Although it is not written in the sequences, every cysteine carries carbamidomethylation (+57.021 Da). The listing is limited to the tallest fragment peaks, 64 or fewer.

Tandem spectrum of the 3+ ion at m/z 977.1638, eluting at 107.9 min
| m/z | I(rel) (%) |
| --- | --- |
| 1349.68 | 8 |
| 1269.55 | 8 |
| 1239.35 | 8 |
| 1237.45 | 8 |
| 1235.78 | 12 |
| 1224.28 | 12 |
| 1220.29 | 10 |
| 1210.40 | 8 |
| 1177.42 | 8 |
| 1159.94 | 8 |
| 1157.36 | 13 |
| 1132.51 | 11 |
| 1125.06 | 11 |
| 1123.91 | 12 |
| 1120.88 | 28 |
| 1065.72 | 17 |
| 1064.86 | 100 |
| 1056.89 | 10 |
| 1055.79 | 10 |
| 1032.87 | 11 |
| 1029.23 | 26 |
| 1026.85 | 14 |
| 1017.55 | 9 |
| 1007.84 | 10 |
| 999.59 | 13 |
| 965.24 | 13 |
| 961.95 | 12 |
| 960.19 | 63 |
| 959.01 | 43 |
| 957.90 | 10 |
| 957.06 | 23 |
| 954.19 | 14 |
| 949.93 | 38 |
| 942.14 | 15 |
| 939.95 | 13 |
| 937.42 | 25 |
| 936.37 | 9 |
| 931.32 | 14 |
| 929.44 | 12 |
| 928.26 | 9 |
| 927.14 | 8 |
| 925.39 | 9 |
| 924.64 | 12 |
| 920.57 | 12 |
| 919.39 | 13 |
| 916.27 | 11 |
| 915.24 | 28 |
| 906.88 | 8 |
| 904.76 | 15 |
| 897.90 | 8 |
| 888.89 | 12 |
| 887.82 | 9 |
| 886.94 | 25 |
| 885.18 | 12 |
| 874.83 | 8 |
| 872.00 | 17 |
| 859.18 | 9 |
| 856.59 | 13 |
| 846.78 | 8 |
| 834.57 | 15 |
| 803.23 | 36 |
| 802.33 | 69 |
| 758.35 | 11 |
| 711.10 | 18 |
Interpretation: M[+15.9949]VQNSAVGTLSNVITQIQNLPNMDLGR
Certainty: 90%
Competing matches: n/a
Precursor error: -3.5 ppm
Intensity explained: 32%
Bond coverage: 9 of 26
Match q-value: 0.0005
Precursor neutral mass: 2928.470 Da
Peak annotations: [(1064.86, "b20++"), (802.33, "y7"), (915.24, "y8"), (1029.23, "y9"), (886.94, "b17++"), (957.06, "y17++"), (856.59, "y15++"), (1157.36, "y10"), (1235.78, "b23++"), (916.27, "y8 M+1"), (1007.84, "b19++"), (1177.42, "y22++"), (1349.68, "b25++")]

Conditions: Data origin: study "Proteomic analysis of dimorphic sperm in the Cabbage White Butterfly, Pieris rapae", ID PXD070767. organism=Pieris rapae rapae. Sample details: health: wild-caught adult male. Enzymatic digestion was performed using trypsin. The peptide ions were fragmented by CID; the mass spectrometer was Orbitrap Fusion Lumos. The fragment scans are low resolution (about ±0.5 m/z).